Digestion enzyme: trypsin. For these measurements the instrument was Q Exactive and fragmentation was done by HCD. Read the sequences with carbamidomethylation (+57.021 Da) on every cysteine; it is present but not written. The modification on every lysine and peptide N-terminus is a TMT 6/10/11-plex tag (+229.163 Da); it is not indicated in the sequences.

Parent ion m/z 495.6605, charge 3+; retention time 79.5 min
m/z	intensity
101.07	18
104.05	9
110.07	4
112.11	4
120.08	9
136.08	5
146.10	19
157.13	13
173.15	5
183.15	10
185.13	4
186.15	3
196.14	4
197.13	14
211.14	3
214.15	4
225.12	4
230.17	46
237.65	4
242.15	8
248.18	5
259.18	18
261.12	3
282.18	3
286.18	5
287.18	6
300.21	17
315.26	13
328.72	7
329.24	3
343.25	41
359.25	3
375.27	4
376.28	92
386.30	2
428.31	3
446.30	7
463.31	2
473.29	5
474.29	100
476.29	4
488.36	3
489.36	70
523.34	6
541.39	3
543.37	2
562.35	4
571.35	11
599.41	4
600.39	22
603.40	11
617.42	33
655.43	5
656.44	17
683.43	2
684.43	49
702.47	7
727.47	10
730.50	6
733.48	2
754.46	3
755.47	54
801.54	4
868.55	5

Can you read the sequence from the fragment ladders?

The neutral mass is 1483.960 Da for the 3+ precursor at m/z 495.6605.

The y ions, taken from the C-terminus, build up from water plus a proton (19.018):
y1 376.28: +357.26 = K(+229.16)
y2 489.36: +113.08 = L/I
y3 617.42: +128.06 = Q
y4 730.50: +113.08 = L/I
y5 801.54: +71.04 = A
How far from the last y ion to MH+? 683.43 = unidentified residues

b ladder, starting at 1.007 for a proton, read from the N-terminus:
b1 343.25: +342.24 = L/I with the terminal +229.16
b2 474.29: +131.04 = M
b3 571.35: +97.06 = P
b4 684.43: +113.08 = L/I
b5 755.47: +71.04 = A
b6 868.55: +113.08 = L/I
From the last b ion to the whole peptide (MH+, less water): 598.41 = unidentified residues

Sequence matched: LMPIAIQLK (theoretical mass 1483.957 Da). The mass differences alone cannot distinguish L from I.

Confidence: almost certain, 99%
Fragment ions: 101.07 imm. Q; 104.05 imm. M; 157.13 internal IA-CO; 183.15 internal PI-CO; 185.13 internal IA; 211.14 internal PI; 214.15 internal IQ-CO; 230.17 whole tag; 242.15 internal IQ; 282.18 internal PIA; 315.26 a_1; 343.25 b_1; 359.25 y_1-NH3; 376.28 y_1; 446.30 a_2; 474.29 b_2; 489.36 y_2; 571.35 b_3; 599.41 y_3-H2O; 600.39 y_3-NH3; 617.42 y_3; 656.44 a_4; 684.43 b_4; 727.47 a_5; 730.50 y_4; 755.47 b_5; 801.54 y_5; 868.55 b_6